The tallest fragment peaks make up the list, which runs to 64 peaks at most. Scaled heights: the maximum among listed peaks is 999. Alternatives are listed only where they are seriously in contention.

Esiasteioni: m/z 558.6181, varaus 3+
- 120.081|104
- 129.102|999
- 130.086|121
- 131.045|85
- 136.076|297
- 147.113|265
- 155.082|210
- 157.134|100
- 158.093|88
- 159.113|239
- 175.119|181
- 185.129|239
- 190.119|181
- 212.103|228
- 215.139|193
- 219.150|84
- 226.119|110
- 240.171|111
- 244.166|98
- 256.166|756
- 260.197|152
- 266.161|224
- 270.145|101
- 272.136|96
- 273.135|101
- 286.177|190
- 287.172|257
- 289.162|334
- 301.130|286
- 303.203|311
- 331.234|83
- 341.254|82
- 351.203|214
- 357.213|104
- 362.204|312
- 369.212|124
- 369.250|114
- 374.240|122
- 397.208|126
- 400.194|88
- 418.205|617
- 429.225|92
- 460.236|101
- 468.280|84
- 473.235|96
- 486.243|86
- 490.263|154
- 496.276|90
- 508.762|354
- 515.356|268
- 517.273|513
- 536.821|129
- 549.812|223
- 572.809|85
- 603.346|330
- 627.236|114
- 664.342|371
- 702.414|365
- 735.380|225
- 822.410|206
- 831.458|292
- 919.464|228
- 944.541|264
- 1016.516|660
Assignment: (carb)-SVYHKPPSAFVEGGR
Match probability: 99%
Theoretical neutral mass: 1672.8322 Da; Explained intensity: 35%; From protein: AP-1 complex subunit beta-1 (AP1B1, Q10567); Residues: 572-586; Organism: Homo sapiens; Order taken from the database: V2-H4
Explained peaks:
y(10)	1016.516
y(4)	418.205
y(5)	517.273
y(6)	664.342
y(10)^2+	508.762
y(3)	289.162
imm(Y)	136.076
b(2)-H2O	212.103
y(9)	919.464
y(7)	735.380
y(8)	822.410
y(1)	175.119
imm(F)	120.081
y(9)^2+	460.236
y(3)-NH3	272.136
int(YHK)	429.225
y(1)-NH3	158.093
y(4)-H2O	400.194
y(11)^2+	572.809
b(1)	131.045

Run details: The sample originates from Homo sapiens. The sample: clinical group: histologically normal; time: adult; material: monocytes; extract: basic reversed-phase peptide fractionation; method: basic reversed-phase fractionation, LTQ Orbitrap Elite; fraction: 06. Peptide fragmentation: HCD.